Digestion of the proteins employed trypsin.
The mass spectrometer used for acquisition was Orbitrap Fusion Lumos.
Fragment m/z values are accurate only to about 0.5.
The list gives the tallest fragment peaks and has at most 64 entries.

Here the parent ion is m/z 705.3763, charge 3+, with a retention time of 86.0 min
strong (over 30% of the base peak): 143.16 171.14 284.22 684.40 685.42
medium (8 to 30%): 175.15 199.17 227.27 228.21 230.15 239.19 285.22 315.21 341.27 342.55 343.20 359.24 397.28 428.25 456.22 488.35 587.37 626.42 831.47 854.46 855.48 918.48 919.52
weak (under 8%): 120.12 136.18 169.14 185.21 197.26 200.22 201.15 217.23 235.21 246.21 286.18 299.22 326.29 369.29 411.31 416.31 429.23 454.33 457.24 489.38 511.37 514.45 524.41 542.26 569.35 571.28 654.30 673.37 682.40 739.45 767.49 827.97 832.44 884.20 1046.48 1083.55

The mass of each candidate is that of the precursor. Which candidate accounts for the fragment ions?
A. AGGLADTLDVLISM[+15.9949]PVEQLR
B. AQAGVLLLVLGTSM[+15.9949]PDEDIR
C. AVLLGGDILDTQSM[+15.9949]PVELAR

AVLLGGDILDTQSM[+15.9949]PVELAR, candidate C. Matched b and y ions: 4 for A, 3 for B and 18 for C.

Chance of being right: 99%
Explained peaks: 143.16 a2; 171.14 b2; 175.15 y1; 199.17 b4^2+; 246.21 y2; 284.22 b3; 341.27 y3-H2O; 343.20 y6^2+; 359.24 y3; 369.29 a4; 397.28 b4; 416.31 y7^2+; 454.33 b5; 488.35 y4; 489.38 y4 13C; 511.37 b6; 569.35 y5-H2O; 587.37 y5; 626.42 b7; 684.40 y6; 685.42 y6 13C; 739.45 b8; 831.47 y7; 832.44 y7 13C; 918.48 y8; 919.52 y8 13C; 1046.48 y9